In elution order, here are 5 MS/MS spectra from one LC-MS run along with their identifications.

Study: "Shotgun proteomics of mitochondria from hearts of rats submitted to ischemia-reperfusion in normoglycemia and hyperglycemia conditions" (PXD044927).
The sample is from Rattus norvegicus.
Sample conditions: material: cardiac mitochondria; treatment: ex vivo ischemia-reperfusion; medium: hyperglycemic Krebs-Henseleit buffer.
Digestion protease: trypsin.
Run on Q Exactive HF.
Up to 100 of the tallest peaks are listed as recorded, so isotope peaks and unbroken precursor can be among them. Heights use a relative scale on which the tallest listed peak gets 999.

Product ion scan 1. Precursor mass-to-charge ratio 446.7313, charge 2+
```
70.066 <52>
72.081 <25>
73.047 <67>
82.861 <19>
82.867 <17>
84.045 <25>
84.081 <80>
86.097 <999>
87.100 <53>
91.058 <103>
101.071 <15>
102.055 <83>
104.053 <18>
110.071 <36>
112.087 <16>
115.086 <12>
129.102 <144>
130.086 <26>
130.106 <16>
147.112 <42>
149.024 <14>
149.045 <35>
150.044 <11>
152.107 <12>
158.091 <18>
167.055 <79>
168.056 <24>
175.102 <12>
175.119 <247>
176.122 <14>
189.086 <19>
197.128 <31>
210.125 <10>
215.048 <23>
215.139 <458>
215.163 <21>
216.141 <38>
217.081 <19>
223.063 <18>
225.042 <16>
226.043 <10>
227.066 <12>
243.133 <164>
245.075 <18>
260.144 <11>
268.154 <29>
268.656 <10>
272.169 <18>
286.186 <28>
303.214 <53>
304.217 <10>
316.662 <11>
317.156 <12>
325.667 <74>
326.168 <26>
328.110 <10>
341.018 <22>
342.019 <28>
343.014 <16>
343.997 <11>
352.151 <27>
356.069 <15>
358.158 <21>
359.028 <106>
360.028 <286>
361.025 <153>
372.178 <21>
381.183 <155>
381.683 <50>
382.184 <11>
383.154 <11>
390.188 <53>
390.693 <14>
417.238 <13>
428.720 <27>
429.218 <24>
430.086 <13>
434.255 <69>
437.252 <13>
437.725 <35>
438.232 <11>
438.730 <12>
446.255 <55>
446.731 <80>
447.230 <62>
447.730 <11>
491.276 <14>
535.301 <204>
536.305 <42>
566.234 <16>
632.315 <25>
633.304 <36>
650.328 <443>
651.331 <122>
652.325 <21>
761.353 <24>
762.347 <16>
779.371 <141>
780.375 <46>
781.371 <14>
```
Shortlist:
- LEDTMKR 0.99
What each peak is: 84.045: imm. E-H2O, 84.081: imm. K-NH3, 86.097: imm. L/I, 87.100: imm. L/I 13C, 102.055: imm. E, 104.053: imm. M, 112.087: imm. R-NH3, 158.091: y1-NH3, 175.119: y1, 176.122: y1 13C, 189.086: internal-DT-CO, 215.139: a2, 216.141: a2 13C, 217.081: internal-DT, 227.066: internal-ED-H2O, 243.133: b2, 245.075: internal-ED, 260.144: internal-MK, 268.154: y4^2, 268.656: y4^2 13C, 286.186: y2-NH3, 303.214: y2, 304.217: y2 13C, 316.662: y5-H2O^2, 317.156: y5-NH3^2, 325.667: y5^2, 326.168: y5^2 13C, 358.158: b3, 381.183: y6-H2O^2, 381.683: y6-H2O^2 13C, 382.184: y6-H2O^2 13C2, 390.188: y6^2, 390.693: y6^2 13C, 434.255: y3, 437.725: precursor-H2O^2, 446.731: precursor^2, 447.230: precursor^2 13C, 447.730: precursor^2 13C2, 535.301: y4, 536.305: y4 13C, 632.315: y5-H2O, 633.304: y5-NH3, 650.328: y5, 651.331: y5 13C, 761.353: y6-H2O, 762.347: y6-NH3, 779.371: y6, 780.375: y6 13C

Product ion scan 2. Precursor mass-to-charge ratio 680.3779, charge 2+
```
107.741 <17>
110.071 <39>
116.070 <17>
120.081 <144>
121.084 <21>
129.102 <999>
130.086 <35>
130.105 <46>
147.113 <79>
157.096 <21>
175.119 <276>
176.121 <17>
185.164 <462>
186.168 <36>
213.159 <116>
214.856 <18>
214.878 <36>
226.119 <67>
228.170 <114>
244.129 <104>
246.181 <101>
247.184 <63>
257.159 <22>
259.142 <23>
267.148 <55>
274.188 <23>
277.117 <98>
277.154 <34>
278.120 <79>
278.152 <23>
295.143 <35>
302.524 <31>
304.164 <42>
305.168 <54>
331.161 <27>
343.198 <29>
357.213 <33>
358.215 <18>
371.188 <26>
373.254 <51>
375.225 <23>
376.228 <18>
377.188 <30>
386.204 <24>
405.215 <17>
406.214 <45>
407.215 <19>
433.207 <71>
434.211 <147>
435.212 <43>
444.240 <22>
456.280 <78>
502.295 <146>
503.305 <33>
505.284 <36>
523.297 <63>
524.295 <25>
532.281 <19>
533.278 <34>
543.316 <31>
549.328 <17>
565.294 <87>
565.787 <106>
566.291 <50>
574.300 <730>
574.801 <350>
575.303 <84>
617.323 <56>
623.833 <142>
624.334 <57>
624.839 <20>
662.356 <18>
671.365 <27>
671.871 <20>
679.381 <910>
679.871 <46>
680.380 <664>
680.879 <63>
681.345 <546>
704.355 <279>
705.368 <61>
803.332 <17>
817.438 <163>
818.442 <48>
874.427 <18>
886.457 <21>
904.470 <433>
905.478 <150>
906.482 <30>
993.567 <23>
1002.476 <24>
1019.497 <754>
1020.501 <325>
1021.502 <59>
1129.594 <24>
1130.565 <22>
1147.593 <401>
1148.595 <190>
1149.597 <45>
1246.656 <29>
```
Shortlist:
- IVKDSLSDEVVR 0.99
What each peak is: 175.119: y1, 176.121: y1 13C, 185.164: a2, 186.168: a2 13C, 213.159: b2, 228.170: internal-VK, 244.129: internal-KD, 257.159: y2-NH3, 274.188: y2, 331.161: internal-KDS, 343.198: internal-VKD, 373.254: y3, 456.280: b4, 502.295: y4, 543.316: b5, 565.294: y10-H2O^2, 565.787: y10-NH3^2, 566.291: y10-NH3^2 13C, 574.300: y10^2, 574.801: y10^2 13C, 575.303: y10^2 13C2, 617.323: y5, 623.833: y11^2, 624.334: y11^2 13C, 624.839: y11^2 13C2, 671.365: precursor-H2O^2, 671.871: precursor-H2O^2 13C, 704.355: y6, 817.438: y7, 818.442: y7 13C, 886.457: y8-H2O, 904.470: y8, 905.478: y8 13C, 906.482: y8 13C2, 1002.476: y9-NH3, 1019.497: y9, 1020.501: y9 13C, 1021.502: y9 13C2, 1130.565: y10-NH3, 1147.593: y10, 1148.595: y10 13C, 1149.597: y10 13C2, 1246.656: y11

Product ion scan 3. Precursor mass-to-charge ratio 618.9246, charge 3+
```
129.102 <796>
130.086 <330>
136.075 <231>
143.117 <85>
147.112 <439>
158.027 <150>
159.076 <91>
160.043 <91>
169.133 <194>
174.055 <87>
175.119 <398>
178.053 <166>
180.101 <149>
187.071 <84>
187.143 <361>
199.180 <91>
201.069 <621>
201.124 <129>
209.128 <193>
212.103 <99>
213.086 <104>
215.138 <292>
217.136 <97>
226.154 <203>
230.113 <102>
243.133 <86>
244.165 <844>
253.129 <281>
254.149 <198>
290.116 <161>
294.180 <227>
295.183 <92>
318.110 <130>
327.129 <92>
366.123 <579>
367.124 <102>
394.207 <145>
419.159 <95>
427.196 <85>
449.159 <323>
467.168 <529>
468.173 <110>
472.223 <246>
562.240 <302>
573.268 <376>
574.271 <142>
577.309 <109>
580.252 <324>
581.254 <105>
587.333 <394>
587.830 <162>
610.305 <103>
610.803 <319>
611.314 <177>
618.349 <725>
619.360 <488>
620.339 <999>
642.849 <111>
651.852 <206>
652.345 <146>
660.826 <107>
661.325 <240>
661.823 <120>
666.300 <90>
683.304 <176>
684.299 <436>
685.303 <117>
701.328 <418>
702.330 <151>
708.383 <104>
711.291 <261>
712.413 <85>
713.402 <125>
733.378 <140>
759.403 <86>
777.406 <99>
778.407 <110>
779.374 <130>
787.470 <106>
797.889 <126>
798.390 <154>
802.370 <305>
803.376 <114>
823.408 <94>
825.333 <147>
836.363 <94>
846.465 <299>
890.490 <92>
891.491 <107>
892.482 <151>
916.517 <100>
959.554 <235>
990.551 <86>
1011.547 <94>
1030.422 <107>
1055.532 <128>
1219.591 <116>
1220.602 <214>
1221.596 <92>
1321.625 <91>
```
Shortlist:
- C[Nethylmaleimide]HTIMNC[Nethylmaleimide]TQTC[Nethylmaleimide]PK 0.99
What each peak is: 129.102: y1-H2O, 130.086: y1-NH3, 147.112: y1, 201.069: a1, 226.154: y2-H2O, 244.165: y2, 366.123: b2, 367.124: b2 13C, 449.159: b3-H2O, 467.168: b3, 468.173: b3 13C, 472.223: y3, 562.240: b4-H2O, 573.268: y4, 574.271: y4 13C, 580.252: b4, 581.254: b4 13C, 684.299: y5-NH3, 685.303: y5-NH3 13C, 701.328: y5, 702.330: y5 13C, 711.291: b5, 802.370: y6, 803.376: y6 13C, 825.333: b6, 1030.422: y7

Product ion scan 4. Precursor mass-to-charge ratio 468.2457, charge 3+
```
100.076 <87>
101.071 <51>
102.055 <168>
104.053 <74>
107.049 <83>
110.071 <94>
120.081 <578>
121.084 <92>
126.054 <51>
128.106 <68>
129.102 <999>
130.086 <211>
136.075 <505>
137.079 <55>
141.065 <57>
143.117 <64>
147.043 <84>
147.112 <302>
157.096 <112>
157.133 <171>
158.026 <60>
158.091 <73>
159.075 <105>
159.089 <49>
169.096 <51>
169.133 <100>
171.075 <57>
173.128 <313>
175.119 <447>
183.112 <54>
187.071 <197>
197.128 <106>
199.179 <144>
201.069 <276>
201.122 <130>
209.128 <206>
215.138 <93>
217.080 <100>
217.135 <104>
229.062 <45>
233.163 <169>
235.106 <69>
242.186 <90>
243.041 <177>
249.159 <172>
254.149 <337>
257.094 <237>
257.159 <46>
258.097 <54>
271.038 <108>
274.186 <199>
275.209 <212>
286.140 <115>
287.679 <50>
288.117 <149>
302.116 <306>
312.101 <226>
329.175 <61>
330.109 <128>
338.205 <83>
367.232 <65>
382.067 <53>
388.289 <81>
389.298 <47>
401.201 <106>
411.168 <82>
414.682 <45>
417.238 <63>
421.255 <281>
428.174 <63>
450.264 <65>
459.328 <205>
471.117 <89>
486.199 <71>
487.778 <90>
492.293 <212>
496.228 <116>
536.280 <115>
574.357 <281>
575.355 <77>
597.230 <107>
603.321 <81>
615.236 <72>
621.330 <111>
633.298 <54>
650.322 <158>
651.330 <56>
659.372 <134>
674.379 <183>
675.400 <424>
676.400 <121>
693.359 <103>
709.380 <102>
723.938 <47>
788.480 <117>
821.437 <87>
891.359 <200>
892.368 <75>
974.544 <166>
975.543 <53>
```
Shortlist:
- C[Nethylmaleimide]TVGEITDALKK 0.99
What each peak is: 102.055: imm. E, 129.102: y1-H2O, 130.086: y1-NH3, 147.112: y1, 201.069: a1, 275.209: y2, 286.140: internal-VGE, 287.679: y5^2, 288.117: internal-TDA, 302.116: a2, 312.101: b2-H2O, 330.109: b2, 338.205: y6^2, 388.289: y3, 401.201: internal-GEIT, 411.168: b3-H2O, 450.264: y8-H2O^2, 459.328: y4, 486.199: b4, 487.778: y9^2, 574.357: y5, 597.230: b5-H2O, 615.236: b5, 675.400: y6, 676.400: y6 13C, 788.480: y7, 974.544: y9, 975.543: y9 13C

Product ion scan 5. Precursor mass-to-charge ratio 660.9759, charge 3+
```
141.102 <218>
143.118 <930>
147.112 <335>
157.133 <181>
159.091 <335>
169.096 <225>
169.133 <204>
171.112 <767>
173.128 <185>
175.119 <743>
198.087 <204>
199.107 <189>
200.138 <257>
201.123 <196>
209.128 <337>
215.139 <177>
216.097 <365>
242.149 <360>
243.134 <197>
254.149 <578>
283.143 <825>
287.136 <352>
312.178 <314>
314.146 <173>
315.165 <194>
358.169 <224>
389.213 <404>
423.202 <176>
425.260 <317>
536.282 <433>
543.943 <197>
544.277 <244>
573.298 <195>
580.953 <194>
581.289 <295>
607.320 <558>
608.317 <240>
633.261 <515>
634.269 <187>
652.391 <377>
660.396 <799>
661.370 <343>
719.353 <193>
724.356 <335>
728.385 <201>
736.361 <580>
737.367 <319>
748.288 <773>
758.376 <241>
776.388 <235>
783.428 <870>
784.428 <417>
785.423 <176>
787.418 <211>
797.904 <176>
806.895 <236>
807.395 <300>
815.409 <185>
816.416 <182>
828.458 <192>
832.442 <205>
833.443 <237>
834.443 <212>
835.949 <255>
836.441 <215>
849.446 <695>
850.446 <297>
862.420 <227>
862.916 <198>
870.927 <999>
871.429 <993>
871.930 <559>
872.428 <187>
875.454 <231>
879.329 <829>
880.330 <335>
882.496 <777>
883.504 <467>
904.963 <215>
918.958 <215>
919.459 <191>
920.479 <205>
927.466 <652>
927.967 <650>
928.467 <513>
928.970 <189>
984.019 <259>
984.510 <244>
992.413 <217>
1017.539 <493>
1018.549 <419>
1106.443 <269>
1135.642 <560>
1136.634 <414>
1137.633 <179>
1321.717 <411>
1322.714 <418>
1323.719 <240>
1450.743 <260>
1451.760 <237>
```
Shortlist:
- GVNKEFTVNIMDTC[Nethylmaleimide]ER 0.90
What each peak is: 175.119: y1, 287.136: y2-NH3, 633.261: y4, 634.269: y4 13C, 748.288: y5, 758.376: b7-H2O, 776.388: b7, 875.454: b8, 879.329: y6, 880.330: y6 13C, 992.413: y7, 1106.443: y8